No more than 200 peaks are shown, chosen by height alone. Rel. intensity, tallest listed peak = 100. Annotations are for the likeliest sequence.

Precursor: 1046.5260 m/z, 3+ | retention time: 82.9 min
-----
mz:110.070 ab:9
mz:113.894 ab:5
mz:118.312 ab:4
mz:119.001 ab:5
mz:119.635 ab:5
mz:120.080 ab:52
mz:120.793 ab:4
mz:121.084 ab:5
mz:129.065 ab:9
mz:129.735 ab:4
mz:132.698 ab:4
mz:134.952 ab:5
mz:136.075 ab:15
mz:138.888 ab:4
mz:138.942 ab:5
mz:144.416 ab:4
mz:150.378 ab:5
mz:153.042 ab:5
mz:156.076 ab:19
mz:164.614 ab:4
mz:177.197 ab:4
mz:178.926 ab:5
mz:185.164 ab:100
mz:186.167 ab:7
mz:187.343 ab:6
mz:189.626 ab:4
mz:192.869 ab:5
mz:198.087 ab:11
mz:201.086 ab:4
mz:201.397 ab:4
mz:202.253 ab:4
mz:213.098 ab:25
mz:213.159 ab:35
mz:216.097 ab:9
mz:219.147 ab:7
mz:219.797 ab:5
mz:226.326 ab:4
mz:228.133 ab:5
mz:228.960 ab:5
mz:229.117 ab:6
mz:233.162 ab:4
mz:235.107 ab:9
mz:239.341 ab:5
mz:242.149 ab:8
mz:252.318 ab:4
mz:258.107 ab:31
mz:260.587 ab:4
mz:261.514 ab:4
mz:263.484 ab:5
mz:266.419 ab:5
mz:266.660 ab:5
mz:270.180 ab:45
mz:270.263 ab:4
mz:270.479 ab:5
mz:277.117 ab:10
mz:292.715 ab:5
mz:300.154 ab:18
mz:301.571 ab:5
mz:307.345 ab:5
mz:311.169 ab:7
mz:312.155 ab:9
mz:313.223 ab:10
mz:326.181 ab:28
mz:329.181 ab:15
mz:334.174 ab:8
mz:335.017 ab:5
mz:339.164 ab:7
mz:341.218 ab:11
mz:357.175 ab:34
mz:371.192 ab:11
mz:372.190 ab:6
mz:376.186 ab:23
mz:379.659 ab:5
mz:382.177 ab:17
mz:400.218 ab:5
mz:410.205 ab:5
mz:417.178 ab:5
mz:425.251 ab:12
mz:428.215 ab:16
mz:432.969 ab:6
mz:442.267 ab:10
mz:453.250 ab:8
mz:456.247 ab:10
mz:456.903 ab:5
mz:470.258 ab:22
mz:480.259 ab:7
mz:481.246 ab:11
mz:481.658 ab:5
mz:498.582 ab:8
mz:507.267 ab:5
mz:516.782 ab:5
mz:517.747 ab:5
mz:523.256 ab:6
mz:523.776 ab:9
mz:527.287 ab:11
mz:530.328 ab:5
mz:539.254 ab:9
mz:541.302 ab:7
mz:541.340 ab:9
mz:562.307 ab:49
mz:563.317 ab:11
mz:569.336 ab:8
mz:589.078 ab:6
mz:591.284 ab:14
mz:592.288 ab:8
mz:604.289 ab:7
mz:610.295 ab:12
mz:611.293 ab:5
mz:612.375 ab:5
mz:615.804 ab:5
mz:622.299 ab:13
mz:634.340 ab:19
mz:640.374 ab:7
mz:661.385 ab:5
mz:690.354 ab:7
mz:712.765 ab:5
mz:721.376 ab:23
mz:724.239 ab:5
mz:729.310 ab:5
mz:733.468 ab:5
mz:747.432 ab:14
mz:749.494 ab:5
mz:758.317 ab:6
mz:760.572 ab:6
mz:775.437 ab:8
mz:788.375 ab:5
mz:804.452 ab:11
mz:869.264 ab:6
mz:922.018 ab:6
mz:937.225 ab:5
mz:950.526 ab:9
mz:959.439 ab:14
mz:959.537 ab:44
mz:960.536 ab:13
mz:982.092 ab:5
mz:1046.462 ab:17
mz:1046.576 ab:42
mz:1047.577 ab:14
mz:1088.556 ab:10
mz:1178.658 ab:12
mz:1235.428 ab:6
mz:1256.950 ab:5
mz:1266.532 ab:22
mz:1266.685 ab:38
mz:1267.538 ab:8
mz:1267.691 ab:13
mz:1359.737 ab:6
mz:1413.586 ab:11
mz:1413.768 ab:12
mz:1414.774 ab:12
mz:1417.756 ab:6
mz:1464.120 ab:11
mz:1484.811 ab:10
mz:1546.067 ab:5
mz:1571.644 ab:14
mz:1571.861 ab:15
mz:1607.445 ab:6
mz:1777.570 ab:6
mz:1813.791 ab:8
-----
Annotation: y1 at 156.076; y2 at 213.098; y3 at 326.181; y4 at 425.251; y5 at 562.307; y6 at 661.385; y9 2+ at 480.259; y10 2+ at 523.776; b2 at 213.159; b3 at 270.180; b4 at 341.218; b5 at 470.258; b6 at 569.336; b7 at 640.374; a2 at 185.164; a4 at 313.223; a5 at 442.267; a7 at 612.375; int VGA at 228.133; int GAE at 258.107; int AEV at 300.154; int LQS-H2O at 311.169; int LQS at 329.181; int VAY at 334.174; int VGAE at 357.175; int AEVA at 371.192; int FVE at 376.186; int AYF at 382.177; int LQSA at 400.218; int YFV at 410.205; int VAYF at 481.246; int FVEF at 523.256; imm H at 110.070; imm F at 120.080; imm Y at 136.075; imm F 13C at 121.084; a2 13C at 186.167
Putative peptide: IVGAEVAYFVEFLQSAFGYSPSNVHVIGH
Certainty: 99%
PTMs: none; Calculated monoisotopic mass: 3136.5658 Da; Precursor mass error: -3.1 ppm; Explained intensity: 41%; Cleavages seen: 14 of 28; Species: Homo sapiens; Precursor neutral mass: 3136.556 Da; Order not shown by the fragments: I1-V2, Y8-Y19, P21-N23

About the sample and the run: The sample was obtained from Homo sapiens. Conditions of this sample: clinical group: histologically normal; time: adult; material: pancreas; extract: SDS-PAGE gel protein fractionation; method: gel fractionation, LTQ Orbitrap Elite; fraction: 14. The peptide ions were fragmented by HCD.